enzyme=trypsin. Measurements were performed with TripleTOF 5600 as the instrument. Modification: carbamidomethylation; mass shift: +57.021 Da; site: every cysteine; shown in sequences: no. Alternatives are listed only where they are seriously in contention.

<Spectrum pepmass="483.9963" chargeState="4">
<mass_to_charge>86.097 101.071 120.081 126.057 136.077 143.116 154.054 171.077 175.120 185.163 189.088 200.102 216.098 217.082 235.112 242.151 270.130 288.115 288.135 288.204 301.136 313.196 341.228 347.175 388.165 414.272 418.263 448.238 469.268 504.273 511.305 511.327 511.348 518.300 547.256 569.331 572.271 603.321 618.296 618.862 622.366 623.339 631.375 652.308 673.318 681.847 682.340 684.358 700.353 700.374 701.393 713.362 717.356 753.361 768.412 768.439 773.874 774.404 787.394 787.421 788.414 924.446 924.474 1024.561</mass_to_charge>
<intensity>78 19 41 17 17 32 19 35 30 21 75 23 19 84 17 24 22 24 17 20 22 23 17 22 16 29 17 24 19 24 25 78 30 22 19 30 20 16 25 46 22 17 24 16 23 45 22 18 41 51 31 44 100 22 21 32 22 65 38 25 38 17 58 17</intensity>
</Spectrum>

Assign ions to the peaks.
y1 (175.12), y5 (603.32), y6 (700.37), y7 (787.39), y8 (924.47), y12 2+ (717.36), b2 (217.08), b3 (288.12), y11-NH3 2+ (673.32), b7-NH3 (682.34), a2 (189.09), YHS internal (388.17), imm(L/I) (86.10), imm(Q) (101.07), imm(F) (120.08), imm(Y) (136.08)

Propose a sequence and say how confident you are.
SEAVIAQFYHSPADNKR, 0.99

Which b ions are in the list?
b2 and b3.